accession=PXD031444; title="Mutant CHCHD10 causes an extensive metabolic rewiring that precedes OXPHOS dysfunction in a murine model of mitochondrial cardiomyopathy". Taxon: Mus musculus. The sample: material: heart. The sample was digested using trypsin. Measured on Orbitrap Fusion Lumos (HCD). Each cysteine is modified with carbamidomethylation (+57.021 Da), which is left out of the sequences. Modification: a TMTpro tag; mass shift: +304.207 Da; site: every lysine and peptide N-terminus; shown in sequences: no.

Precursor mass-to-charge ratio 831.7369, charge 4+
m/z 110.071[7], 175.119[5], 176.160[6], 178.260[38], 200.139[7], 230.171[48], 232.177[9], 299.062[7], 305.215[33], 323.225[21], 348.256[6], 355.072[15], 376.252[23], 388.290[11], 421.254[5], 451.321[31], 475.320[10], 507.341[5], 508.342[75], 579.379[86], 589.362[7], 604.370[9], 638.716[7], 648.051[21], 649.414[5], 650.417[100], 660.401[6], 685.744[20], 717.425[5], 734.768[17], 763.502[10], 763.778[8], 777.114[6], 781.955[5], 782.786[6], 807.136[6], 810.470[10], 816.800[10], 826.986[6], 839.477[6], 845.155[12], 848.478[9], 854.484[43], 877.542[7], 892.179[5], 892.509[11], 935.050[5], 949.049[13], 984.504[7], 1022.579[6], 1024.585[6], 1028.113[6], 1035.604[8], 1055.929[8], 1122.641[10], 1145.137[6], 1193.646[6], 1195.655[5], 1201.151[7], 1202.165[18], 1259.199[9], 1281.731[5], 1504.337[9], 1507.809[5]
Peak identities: 451.321: y1 +K | 508.342: y2 +G | 579.379: y3 +A | 650.417: y4 +A | 763.502: y5 +I | 877.542: y6 +N | 1035.604: y8 +GT | 1122.641: y9 +S | 376.252: b1 +A | 475.320: b2 +V | 589.362: b3 +N | 717.425: b4 +Q | 604.370: b8^3 | 648.051: b9^3 +M | 1028.113: b10^2 +L | 685.744: b10^3 | 734.768: b11^3 +F | 763.778: b12^3 +S | 782.786: b13^3 +G | 854.484: b15^3 +TN | 892.179: b16^3 +I | 348.256: a1 | 305.215: whole tag | 892.509: b16^3 iso1
ID: AVNQDKKNMLFSGTNIAAGK
Conf.: 0.99
Formula: C122[13C]28H251N31[15N]8O41S
Calculated mass: 3322.9178 Da
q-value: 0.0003
Observed mass: 3322.918 Da
Residues whose order the peaks leave open: D5-N8